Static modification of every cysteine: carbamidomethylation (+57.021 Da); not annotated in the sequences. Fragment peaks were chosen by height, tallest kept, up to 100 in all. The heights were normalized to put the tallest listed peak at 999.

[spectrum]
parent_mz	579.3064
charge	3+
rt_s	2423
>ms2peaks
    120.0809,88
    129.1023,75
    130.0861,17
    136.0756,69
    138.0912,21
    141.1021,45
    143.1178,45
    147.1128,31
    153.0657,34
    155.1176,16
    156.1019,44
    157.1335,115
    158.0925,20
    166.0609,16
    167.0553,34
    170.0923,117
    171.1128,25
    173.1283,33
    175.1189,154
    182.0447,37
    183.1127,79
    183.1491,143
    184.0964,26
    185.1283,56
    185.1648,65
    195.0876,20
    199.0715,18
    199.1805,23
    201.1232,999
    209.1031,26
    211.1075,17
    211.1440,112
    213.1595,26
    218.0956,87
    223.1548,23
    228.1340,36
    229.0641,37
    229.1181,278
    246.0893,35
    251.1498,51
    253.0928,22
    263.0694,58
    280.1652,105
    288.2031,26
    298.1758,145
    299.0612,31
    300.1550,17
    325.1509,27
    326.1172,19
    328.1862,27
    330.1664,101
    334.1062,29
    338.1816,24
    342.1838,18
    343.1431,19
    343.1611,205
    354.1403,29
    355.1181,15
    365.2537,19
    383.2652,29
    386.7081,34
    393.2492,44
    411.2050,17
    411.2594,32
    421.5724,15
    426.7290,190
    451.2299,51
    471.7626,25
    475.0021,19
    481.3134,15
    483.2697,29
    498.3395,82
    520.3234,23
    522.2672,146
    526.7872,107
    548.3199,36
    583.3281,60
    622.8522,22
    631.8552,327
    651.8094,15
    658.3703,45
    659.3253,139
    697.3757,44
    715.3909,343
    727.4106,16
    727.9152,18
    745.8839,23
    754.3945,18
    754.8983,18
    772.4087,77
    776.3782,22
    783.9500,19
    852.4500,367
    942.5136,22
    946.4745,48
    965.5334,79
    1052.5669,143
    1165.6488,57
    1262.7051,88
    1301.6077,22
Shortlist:
#1 DLNMPLSIHGCPIIR | 99%
Molecular formula: C75H126N22O21S2 | Theoretical neutral mass: 1734.8909 Da | Mass error: +3.7 ppm | Bonds covered: 12 of 14 | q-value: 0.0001 | Source protein: Pantothenate synthetase (panC, C7GCJ0) | Precursor neutral mass: 1734.897 Da | Order not fixed by the main ion series: D1-L2, P12-I13
Ion assignments: 158.0925 (y1-NH3), 175.1189 (y1), 183.1491 (internal PL-CO), 195.0876 (internal HG), 201.1232 (a2), 211.1075 (b2-H2O), 211.1440 (internal PL), 218.0956 (internal NM-CO), 223.1548 (internal IH-CO), 228.1340 (internal LN), 229.1181 (b2), 246.0893 (internal NM), 251.1498 (internal IH), 280.1652 (internal PLS-H2O), 288.2031 (y2), 298.1758 (internal PLS), 325.1509 (b3-H2O), 338.1816 (internal SIH), 342.1838 (internal MPL), 343.1431 (internal NMP), 343.1611 (b3), 355.1181 (internal HGC), 411.2594 (internal PLSI), 426.7290 (y7++), 481.3134 (y4-NH3), 483.2697 (y8++), 498.3395 (y4), 526.7872 (y9++), 548.3199 (internal PLSIH), 583.3281 (y10++), 622.8522 (y11-H2O++), 631.8552 (y11++), 658.3703 (y5), 697.3757 (y12++), 715.3909 (y6), 745.8839 (y13-NH3++), 754.3945 (y13++), 754.8983 (y13++ isotope), 852.4500 (y7), 965.5334 (y8), 1052.5669 (y9), 1165.6488 (y10), 1262.7051 (y11)

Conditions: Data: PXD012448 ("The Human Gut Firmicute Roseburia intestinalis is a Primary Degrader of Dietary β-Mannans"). Sample: Roseburia intestinalis L1-82. Recorded for this sample: strain: L1-82; genome: PRJNA30005; medium: YCFA with 0.5% glucose; time: mid-exponential phase. Enzyme: trypsin. Spectra were acquired by HCD fragmentation; the instrument was Q Exactive.